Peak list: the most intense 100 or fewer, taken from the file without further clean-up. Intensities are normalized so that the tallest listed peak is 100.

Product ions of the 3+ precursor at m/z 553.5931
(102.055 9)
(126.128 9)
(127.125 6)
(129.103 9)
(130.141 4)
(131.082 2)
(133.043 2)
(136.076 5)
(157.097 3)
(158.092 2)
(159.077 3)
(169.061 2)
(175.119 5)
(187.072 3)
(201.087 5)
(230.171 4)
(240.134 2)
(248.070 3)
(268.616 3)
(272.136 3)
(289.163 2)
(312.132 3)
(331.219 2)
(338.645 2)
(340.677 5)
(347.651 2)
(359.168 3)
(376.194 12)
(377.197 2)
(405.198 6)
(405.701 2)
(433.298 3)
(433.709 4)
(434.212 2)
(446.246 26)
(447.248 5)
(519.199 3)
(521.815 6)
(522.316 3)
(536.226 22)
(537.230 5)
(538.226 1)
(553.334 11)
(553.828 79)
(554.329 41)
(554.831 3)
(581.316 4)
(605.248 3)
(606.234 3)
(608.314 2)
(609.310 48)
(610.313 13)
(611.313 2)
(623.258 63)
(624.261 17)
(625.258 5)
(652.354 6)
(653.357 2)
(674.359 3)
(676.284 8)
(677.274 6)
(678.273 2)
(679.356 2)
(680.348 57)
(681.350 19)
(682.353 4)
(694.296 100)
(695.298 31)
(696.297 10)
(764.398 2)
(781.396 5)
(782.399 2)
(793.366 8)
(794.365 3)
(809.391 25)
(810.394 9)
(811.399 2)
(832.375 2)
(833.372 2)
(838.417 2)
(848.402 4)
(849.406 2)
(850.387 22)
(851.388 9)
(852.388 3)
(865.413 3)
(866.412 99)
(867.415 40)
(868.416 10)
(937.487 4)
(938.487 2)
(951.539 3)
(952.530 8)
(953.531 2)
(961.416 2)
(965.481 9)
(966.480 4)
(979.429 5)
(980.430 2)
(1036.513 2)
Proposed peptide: [TMT6plex]-TDYAEGVASC[Carbamidomethyl]SNR 99%
Modified residues: a TMT 6/10/11-plex tag on the N-terminus and carbamidomethylation on C10
Molecular formula: C64[13C]4H108N19[15N]O26S
Calculated monoisotopic mass: 1657.7569 Da
Intensity explained: 81%
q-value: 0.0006
Protein: Uncharacterized protein (CHLRE_06g278212v5, A0A2K3DP61)
Position in protein: 1050-1062
Species: Chlamydomonas reinhardtii
Neutral mass: 1657.757 Da
Fragment matches: 102.06 Imm-E | 126.13 reporter ion | 127.13 reporter ion | 129.10 internal-GV-CO | 130.14 reporter ion | 131.08 internal-AS-CO | 133.04 Imm-C(cam) | 136.08 Imm-Y | 157.10 internal-GV | 158.09 y1-NH3+ | 159.08 internal-AS | 169.06 internal-EG-H2O | 175.12 y1+ | 187.07 internal-EG | 201.09 internal-AE | 230.17 intact tag | 248.07 internal-SC[Carbamidomethyl] | 268.62 y4++ | 272.14 y2-NH3+ | 289.16 y2+ | 312.13 y5++ | 331.22 b1+ | 338.65 y6-H2O++ | 347.65 y6++ | 359.17 y3-NH3+ | 376.19 y3+ | 377.20 y3+ isotope | 446.25 b2+ | 447.25 b2+ isotope | 519.20 y4-NH3+ | 536.23 y4+ | 537.23 y4+ isotope | 581.32 a3+ | 605.25 y5-H2O+ | 606.23 y5-NH3+ | 609.31 b3+ | 610.31 b3+ isotope | 611.31 b3+ 2nd isotope | 623.26 y5+ | 624.26 y5+ isotope | 625.26 y5+ 2nd isotope | 652.35 a4+ | 653.36 a4+ isotope | 676.28 y6-H2O+ | 677.27 y6-NH3+ | 678.27 y6-NH3+ isotope | 680.35 b4+ | 681.35 b4+ isotope | 682.35 b4+ 2nd isotope | 694.30 y6+ | 695.30 y6+ isotope | 696.30 y6+ 2nd isotope | 781.40 a5+ | 782.40 a5+ isotope | 793.37 y7+ | 794.37 y7+ isotope | 809.39 b5+ | 810.39 b5+ isotope | 811.40 b5+ 2nd isotope | 832.38 y8-H2O+ | 833.37 y8-H2O+ isotope | 838.42 a6+ | 848.40 b6-H2O+ | 849.41 b6-H2O+ isotope | 850.39 y8+ | 851.39 y8+ isotope | 852.39 y8+ 2nd isotope | 866.41 b6+ | 867.42 b6+ isotope | 868.42 b6+ 2nd isotope | 937.49 a7+ | 938.49 a7+ isotope | 961.42 y9-H2O+ | 965.48 b7+ | 966.48 b7+ isotope | 979.43 y9+ | 980.43 y9+ isotope | 1036.51 b8+

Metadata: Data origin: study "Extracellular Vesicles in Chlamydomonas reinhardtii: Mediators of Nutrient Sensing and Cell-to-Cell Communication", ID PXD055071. Species sampled: Chlamydomonas reinhardtii. Conditions of this sample: material: extracellular vesicles from culture medium. The sample was digested using trypsin. The instrument was Orbitrap Fusion, and the fragmentation method was HCD.